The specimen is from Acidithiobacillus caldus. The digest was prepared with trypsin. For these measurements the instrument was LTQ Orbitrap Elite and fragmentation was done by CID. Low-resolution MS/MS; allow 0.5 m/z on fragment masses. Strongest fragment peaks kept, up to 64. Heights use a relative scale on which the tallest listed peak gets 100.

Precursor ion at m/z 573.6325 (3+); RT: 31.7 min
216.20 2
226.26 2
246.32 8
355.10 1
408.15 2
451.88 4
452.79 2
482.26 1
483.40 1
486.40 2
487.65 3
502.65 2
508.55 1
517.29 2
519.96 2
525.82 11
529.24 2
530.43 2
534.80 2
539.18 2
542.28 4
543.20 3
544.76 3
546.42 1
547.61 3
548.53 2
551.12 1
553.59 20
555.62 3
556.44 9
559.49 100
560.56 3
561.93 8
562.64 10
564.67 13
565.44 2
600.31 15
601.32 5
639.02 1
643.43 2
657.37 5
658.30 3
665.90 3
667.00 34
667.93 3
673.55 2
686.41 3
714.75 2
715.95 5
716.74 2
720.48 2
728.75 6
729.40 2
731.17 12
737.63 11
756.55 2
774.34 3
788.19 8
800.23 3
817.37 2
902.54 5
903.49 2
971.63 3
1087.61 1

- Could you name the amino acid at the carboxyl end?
  K = lysine.

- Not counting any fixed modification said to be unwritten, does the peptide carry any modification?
  Yes, it has carbamylation on the N-terminus.

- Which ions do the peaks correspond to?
  y2 +VK = 246.32, y5 +PQE = 600.31, y8 +SSK = 902.54, y8++ = 451.88, y9++ +M = 517.29, y12++ +GEL = 667.00, y13++ +K = 731.17, y14++ +N = 788.19, y14+++ = 525.82, b6 = 686.41, b13++ = 737.63, b5-NH3 = 556.44, y5 isotope = 601.32, y8 isotope = 903.49

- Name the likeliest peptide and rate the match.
    [+43.0058]-TNKGELMSSKPQEVK [fairly high, 85%]